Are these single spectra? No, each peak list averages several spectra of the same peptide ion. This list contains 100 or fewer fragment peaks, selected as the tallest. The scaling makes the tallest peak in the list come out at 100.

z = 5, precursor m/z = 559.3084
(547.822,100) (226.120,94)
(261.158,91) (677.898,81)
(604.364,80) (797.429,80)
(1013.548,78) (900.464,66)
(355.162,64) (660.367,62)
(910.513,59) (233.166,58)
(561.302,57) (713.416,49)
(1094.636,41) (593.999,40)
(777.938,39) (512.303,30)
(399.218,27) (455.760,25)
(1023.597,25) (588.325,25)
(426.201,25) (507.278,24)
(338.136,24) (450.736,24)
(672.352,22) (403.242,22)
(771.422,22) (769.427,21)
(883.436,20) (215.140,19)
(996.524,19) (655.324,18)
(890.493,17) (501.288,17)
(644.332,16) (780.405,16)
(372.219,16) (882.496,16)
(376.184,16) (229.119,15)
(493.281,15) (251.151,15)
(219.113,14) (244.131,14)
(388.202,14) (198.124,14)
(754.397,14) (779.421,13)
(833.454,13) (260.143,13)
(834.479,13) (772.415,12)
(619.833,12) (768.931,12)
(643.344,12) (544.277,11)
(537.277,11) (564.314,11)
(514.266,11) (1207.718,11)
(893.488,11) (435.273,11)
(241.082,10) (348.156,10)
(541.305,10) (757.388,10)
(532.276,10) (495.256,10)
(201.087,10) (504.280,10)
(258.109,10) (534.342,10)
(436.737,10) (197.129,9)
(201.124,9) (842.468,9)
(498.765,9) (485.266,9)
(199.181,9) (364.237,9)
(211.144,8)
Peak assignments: 198.124 is PQ-CO internal, 201.087 is EA internal, 201.124 is VE-CO internal, 211.144 is LP internal, 219.113 is AF internal, 226.120 is PQ internal, 229.119 is VE internal, 244.131 is y(2)-NH3, 251.151 is LH internal, 258.109 is QE internal, 260.143 is b(2), 261.158 is y(2), 348.156 is EAF internal, 355.162 is PQE internal, 364.237 is ILH internal, 376.184 is y(3), 388.202 is b(3), 399.218 is y(7) 2+, 403.242 is y(11) 3+, 426.201 is PQEA internal, 435.273 is AILH internal, 450.736 is b(8) 2+, 455.760 is y(8) 2+, 498.765 is b(9)-NH3 2+, 501.288 is b(4), 504.280 is y(4), 507.278 is b(9) 2+, 512.303 is y(9) 2+, 544.277 is y(5)-NH3, 547.822 is y(10) 2+, 561.302 is y(5), 593.999 is y(16) 3+, 604.364 is y(11) 2+, 619.833 is b(11) 2+, 643.344 is y(6)-NH3, 655.324 is b(6)-NH3, 660.367 is y(6), 672.352 is b(6), 677.898 is y(12) 2+, 713.416 is y(13) 2+, 754.397 is b(7)-NH3, 768.931 is y(14)-H2O 2+, 769.427 is y(14)-NH3 2+, 771.422 is b(7), 772.415 is b(7) 13C, 777.938 is y(14) 2+, 779.421 is y(7)-H2O, 780.405 is y(7)-NH3, 797.429 is y(7), 833.454 is y(15)-NH3 2+, 883.436 is b(8)-NH3, 890.493 is y(16) 2+, 893.488 is y(8)-NH3, 900.464 is b(8), 910.513 is y(8), 996.524 is b(9)-NH3, 1013.548 is b(9), 1023.597 is y(9), 1094.636 is y(10), 1207.718 is y(11)
Best match: MKQIGNVELPQEAFLAILHVGKDNK [99%]
Chemical formula: C125H206N34O36S
Calculated mass: 2791.5055 Da
Explained intensity: 84%
Cleavages seen: 20 of 24
Protein: Elongation factor 4 (lepA, P60785)
Position in protein: 575-599
Taxon: Escherichia coli

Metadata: Organism(s): Escherichia coli. Fragmentation: HCD.